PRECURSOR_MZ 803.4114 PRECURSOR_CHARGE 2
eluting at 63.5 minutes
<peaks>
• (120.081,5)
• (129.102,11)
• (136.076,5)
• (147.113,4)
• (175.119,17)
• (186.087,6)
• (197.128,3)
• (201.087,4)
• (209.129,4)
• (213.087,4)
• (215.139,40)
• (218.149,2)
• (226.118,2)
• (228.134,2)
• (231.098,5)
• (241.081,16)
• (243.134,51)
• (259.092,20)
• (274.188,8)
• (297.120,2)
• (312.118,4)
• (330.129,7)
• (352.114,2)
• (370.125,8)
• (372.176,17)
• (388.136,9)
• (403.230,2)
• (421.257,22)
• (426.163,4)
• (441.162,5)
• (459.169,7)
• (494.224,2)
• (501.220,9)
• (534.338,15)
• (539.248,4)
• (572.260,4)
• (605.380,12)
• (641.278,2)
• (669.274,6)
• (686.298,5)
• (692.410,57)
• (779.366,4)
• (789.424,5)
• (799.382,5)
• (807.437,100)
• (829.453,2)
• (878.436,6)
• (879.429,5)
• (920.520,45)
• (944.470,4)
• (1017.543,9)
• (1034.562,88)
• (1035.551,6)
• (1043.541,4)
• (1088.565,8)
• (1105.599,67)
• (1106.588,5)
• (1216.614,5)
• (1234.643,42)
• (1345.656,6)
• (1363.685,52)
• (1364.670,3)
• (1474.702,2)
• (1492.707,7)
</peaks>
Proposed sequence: IEEEANLDSALFVR
Certainty: 0.99
PTMs: none; Molecular formula: C70H112N18O25; Monoisotopic mass: 1604.8046 Da; From protein: Autophagy-related protein 28 (SMACR_04930, A0A8S8ZNK4); Residues: 266-279; Organism: Sordaria macrospora
Explained peaks:
120.08  F immonium
175.12  y1
186.09  AN internal
201.09  EA internal
215.14  a2
228.13  NL internal
231.10  EE-CO internal
241.08  EE-H2O internal
243.13  b2
259.09  EE internal
274.19  y2
312.12  EEA-H2O internal
330.13  EEA internal
370.13  EEE-H2O internal
372.18  b3
388.14  EEE internal
421.26  y3
459.17  EEEA internal
501.22  b4
534.34  y4
572.26  b5
605.38  y5
669.27  b6-NH3
686.30  b6
692.41  y6
789.42  y7-H2O
799.38  b7
807.44  y7
920.52  y8
1017.54  y9-NH3
1034.56  y9
1088.57  y10-NH3
1105.60  y10
1234.64  y11
1363.69  y12

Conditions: Origin (species): Sordaria macrospora. Sample conditions: strain: R19027 (wild type); genotype: wild type; genome: PRJNA391581; material: mycelium; time: 7 days; medium: BMM liquid medium; method: trypsin digestion, pH 8. Digestion enzyme: trypsin.